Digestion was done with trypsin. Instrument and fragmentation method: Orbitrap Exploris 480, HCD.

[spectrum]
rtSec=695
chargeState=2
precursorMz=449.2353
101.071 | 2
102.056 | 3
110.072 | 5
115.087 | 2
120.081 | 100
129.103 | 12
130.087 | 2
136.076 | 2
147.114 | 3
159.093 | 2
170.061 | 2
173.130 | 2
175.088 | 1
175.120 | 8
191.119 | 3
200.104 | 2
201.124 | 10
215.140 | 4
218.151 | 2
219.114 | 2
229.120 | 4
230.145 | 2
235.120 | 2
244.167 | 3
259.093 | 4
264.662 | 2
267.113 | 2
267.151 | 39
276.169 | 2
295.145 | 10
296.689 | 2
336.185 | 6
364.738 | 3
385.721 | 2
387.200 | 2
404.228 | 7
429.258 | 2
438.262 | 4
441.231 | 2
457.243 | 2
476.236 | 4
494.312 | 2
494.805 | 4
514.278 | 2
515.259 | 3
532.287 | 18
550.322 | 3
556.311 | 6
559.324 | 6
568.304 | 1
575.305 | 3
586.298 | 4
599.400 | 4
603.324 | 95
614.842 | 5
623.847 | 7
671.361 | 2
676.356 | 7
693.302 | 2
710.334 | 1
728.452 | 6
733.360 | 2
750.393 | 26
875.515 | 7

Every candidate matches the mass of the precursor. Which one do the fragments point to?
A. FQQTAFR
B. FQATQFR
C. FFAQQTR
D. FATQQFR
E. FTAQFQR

The answer is C. Count of matched b and y ions: 2 for A, 2 for B, 7 for C, 3 for D and 2 for E.

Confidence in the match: very high
Peak annotations: y1 175.120, y2 276.169, y3 404.228, y4 532.287, y5 603.324, y6 750.393, b2 295.145, y3-NH3 387.200, y4-H2O 514.278, y4-NH3 515.259, y5-NH3 586.298, y6-NH3 733.360, b4-H2O 476.236, a2 267.151, int(FA-CO) 191.119, int(AQ) 200.104, int(FA) 219.114, Imm-Q 101.071, Imm-F 120.081